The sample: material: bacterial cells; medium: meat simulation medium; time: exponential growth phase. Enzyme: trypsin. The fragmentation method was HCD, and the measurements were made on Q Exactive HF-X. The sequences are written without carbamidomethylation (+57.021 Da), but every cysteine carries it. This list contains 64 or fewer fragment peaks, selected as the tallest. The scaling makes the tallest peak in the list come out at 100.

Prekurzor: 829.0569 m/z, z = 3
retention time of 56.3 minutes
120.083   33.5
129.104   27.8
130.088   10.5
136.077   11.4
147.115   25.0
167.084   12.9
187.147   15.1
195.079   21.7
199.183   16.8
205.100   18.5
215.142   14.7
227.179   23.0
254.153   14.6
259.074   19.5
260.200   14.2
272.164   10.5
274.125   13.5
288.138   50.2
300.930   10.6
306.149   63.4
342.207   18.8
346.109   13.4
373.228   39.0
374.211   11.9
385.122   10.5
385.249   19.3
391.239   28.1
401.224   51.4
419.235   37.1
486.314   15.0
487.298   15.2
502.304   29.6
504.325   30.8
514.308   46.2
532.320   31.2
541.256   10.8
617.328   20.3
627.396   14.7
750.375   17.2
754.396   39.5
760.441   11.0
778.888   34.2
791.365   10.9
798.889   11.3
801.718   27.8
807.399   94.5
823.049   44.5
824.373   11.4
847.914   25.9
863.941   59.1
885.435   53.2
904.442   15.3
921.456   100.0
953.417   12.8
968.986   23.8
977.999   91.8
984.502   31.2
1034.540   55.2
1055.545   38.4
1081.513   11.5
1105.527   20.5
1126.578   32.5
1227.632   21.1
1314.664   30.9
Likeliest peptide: QM(+15.99)SGEEILEEEIKEAQEM(+15.99)AMK
Certainty: medium
Runners-up: QM(+15.99)SGEEILEEEIKEAQEMAM(+15.99)K [very low]
The site of the modification is ambiguous.
Labelled peaks under the best match: y(1) at 147.115; y(7) at 824.373; y(8) at 953.417; y(9) at 1081.513; y(9)++ at 541.256; y(13)++ at 791.365; y(14)++ at 847.914; y(15)++ at 904.442; y(16)++ at 968.986; y(19)++ at 1105.527; y(1)-H2O at 129.104; y(1)-NH3 at 130.088; b(2)-NH3 at 259.074; b(3)-NH3 at 346.109; parent-H2O+++ at 823.049
Likely co-fragmented peptide: FGTILIDLGGGQSTAAVMHDNQLK (3+), giving b(2) at 205.100; y(2) at 260.200; b(3) at 306.149; b(4) at 419.235; y(4) at 502.304; b(5) at 532.320; y(5) at 617.328; y(6) at 754.396; y(7) at 885.435; y(8) at 984.502; y(9) at 1055.545; y(10) at 1126.578; y(11) at 1227.632; y(12) at 1314.664